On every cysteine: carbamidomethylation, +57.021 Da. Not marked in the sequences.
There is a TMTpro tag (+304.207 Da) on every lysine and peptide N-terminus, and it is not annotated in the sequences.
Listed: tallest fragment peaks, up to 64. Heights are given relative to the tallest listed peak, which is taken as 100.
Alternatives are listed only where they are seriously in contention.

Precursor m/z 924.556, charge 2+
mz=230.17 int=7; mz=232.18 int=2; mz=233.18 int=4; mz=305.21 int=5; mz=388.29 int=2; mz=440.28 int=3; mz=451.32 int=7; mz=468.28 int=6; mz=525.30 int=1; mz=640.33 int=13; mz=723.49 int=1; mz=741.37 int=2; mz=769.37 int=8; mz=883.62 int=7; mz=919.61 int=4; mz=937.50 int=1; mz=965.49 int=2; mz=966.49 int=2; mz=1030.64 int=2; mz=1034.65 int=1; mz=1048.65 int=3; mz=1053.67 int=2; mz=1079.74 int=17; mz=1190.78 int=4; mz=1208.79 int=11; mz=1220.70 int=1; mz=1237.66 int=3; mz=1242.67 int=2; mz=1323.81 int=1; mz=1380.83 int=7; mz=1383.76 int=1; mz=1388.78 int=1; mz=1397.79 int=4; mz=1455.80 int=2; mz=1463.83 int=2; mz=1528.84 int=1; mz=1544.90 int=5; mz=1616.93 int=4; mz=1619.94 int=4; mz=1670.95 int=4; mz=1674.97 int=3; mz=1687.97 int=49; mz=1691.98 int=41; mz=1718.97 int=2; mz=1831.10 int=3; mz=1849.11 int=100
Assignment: YGDEPVKK (99%)
Modified residues: only the fixed ones | Formula: C66[13C]21H141N13[15N]6O23 | Calculated monoisotopic mass: 1847.0974 Da | Matched intensity: 28% | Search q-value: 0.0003 | Protein match: Propionate--CoA ligase (ACSS2, A0A9F3W016) | Taxon: Python bivittatus
Ions assigned: 305.21 -> intact tag, 440.28 -> a1, 451.32 -> y1, 468.28 -> b1, 525.30 -> b2, 640.33 -> b3, 741.37 -> a4, 769.37 -> b4, 883.62 -> y2, 937.50 -> a6, 965.49 -> b6, 1079.74 -> y4, 1190.78 -> y5-H2O, 1208.79 -> y5, 1323.81 -> y6, 1380.83 -> y7, 1397.79 -> b7

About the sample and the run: Organism(s): Python bivittatus. Experimental condition: material: heart ventricle tissue; mixed: pooled feeding timepoints (TMT multiplex). Digest: trypsin. Measurements were performed with Q Exactive HF-X as the instrument. Fragments with a clear isotope pattern were recalculated as singly charged ions.